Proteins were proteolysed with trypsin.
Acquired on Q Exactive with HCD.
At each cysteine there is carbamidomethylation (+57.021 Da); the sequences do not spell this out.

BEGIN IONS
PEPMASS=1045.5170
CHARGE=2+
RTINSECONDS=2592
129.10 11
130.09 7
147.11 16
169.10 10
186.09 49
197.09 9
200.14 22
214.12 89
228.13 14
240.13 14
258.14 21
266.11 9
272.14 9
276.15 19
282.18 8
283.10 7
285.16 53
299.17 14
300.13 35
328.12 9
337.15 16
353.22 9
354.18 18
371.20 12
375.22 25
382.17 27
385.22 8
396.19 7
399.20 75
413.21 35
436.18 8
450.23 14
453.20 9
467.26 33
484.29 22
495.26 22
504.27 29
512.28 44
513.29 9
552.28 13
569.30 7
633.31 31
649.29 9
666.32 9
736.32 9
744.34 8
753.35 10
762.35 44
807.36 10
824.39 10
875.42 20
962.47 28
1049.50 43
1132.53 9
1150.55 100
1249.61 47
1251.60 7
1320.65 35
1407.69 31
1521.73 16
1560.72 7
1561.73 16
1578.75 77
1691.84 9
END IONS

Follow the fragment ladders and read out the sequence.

Precursor: m/z 1045.5170; charge: 2+; neutral mass: 2089.019 Da.

Series: y; read from: C-terminus; start: water plus a proton (19.018):
y1 147.11: +128.09 = K
y2 276.15: +129.04 = E
y3 375.22: +99.07 = V
y4 504.27: +129.05 = E
y5 633.31: +129.04 = E
y6 762.35: +129.04 = E
y8 962.47: +200.12 = tentatively L/I + S, or T + V, order unknown
y9 1049.50: +87.03 = S
y10 1150.55: +101.05 = T
y11 1249.61: +99.06 = V
y12 1320.65: +71.04 = A
y13 1407.69: +87.04 = S
y14 1521.73: +114.04 = N
y15 1578.75: +57.02 = G
y16 1691.84: +113.09 = L/I
From the last y ion to the intact peptide (MH+): 398.19 = residues not identified by this step

b series from the N-terminal end, starting value H+ (1.007):
b2 214.12: +213.11 = tentatively G + R, or N + V, order unknown
b3 285.16: +71.04 = A
b4 399.20: +114.04 = N
b5 512.28: +113.08 = L/I
b6 569.30: +57.02 = G

So far the sequence reads <gap 213.11>ANLGNSAVTS<gap 200.12>EEEVEK, with masses in place of the unread parts. L is written for L/I.

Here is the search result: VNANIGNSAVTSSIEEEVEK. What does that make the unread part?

213.11 = VN (calculated 213.111)
200.12 = SI (calculated 200.116)
Peptide mass: 2089.018 Da (calculated).

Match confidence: high, 99%
Fragment ions: 1150.55 -> y10 | 214.12 -> b2 | 1578.75 -> y15 | 399.20 -> b4 | 285.16 -> b3 | 186.09 -> internal-NA | 1249.61 -> y11 | 512.28 -> b5 | 762.35 -> y6 | 1049.50 -> y9 | 1320.65 -> y12 | 300.13 -> internal-NAN | 413.21 -> internal-NANI | 633.31 -> y5 | 1407.69 -> y13 | 504.27 -> y4 | 962.47 -> y8 | 382.17 -> b4-NH3 | 375.22 -> y3 | 484.29 -> a5 | 495.26 -> b5-NH3 | 200.14 -> internal-NI-CO | 258.14 -> y2-H2O | 276.15 -> y2 | 1521.73 -> y14 | 1561.73 -> y15-NH3 | 147.11 -> y1 | 228.13 -> internal-NI | 299.17 -> internal-ANI | 552.28 -> b6-NH3 | 371.20 -> a4 | 129.10 -> y1-H2O | 824.39 -> b9-NH3 | 753.35 -> b8-NH3 | 1691.84 -> y16 | 197.09 -> b2-NH3 | 1132.53 -> y10-H2O | 666.32 -> b7-NH3 | 744.34 -> y6-H2O | 130.09 -> y1-NH3 | 569.30 -> b6